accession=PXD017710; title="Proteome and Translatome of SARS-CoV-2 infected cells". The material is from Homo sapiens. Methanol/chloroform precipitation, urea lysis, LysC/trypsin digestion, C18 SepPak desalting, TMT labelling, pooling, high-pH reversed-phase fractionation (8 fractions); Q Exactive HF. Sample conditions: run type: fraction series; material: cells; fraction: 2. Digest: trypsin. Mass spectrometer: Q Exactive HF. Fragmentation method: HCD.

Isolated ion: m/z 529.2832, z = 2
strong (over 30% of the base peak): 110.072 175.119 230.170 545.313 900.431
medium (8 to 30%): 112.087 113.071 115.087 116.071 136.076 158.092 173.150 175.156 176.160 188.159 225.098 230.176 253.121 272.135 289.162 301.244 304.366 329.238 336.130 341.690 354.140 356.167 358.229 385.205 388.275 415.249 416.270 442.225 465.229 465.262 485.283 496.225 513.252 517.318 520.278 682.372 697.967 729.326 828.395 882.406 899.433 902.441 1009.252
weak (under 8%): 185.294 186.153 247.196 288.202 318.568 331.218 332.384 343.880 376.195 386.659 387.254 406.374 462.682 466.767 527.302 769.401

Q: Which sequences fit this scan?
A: (tmt)-VSEHSGGR (confidence 0.99)

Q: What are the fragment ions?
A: immonium H 110.07; immonium R-NH3 112.09; y1-NH3 158.09; y1 175.12; internal-HS 225.10; whole tag 230.17; y3-NH3 272.14; y3 289.16; a1 301.24; b1 329.24; internal-SEH-H2O 336.13; b4++ 341.69; internal-SEH 354.14; y4 376.20; b5++ 385.21; a2 388.28; b2 416.27; b7++ 442.23; y5-NH3 496.23; y5 513.25; a3 517.32; parent-H2O++ 520.28; b3-H2O 527.30; b3 545.31; b4 682.37; y7 729.33; b5 769.40